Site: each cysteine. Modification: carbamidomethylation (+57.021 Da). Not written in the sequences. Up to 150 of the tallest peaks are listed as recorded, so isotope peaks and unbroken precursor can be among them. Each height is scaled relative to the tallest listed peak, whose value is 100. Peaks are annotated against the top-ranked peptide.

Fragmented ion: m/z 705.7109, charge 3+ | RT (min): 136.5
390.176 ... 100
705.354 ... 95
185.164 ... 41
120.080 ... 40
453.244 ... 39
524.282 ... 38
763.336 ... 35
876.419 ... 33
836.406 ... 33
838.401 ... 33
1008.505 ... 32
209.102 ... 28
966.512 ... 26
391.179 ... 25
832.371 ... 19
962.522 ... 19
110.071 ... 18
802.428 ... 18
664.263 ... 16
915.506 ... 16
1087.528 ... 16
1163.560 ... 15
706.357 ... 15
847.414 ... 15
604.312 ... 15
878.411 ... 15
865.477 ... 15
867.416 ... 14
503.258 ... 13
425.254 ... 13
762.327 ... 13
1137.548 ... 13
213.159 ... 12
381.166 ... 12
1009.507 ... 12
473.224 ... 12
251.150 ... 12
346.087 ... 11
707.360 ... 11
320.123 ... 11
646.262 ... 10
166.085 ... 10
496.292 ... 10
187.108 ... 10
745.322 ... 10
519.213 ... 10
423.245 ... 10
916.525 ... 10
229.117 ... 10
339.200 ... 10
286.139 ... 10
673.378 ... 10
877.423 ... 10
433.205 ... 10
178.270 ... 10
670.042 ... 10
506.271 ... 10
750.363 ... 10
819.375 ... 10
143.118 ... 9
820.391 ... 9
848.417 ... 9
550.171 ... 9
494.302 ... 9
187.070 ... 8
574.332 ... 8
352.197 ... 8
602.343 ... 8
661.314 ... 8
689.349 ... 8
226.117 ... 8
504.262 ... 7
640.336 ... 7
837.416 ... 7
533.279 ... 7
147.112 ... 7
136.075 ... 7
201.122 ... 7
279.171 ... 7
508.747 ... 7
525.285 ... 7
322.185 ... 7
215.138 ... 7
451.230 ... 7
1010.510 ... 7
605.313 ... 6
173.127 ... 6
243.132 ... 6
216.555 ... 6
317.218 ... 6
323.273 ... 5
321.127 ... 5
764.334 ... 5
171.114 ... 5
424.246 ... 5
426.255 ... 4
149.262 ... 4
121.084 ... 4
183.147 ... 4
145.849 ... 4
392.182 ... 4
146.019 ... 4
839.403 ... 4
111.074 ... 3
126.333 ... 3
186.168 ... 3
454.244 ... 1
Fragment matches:
y1 147.11
y3 317.22
y6 602.34
y7 673.38
y8 802.43
y9 915.51
b5 451.23
b8 832.37
b11 1087.53
immonium Y 136.08
Candidate peptides:
#1 PAANPYM[Oxidation]ALAAILEAGLDGIK - 90%
PTMs: oxidation on M7; Elemental formula: C95H155N23O29S; Calculated mass: 2114.1082 Da; Precursor error: +1.3 ppm; Bonds covered: 9 of 20; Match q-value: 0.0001; Cleavage: one end was not made by the enzyme; Residues whose order the peaks leave open: P1-P5, Y6-A8, L9-A11, G16-D18, G19-I20

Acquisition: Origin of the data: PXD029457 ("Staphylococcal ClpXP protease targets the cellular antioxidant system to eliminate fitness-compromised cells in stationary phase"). The specimen is from Staphylococcus aureus. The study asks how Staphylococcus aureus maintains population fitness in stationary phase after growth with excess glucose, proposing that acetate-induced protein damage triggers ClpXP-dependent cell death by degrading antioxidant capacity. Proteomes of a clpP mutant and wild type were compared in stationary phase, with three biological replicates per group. Digestion enzyme: trypsin. Which instrument? Orbitrap Fusion Lumos.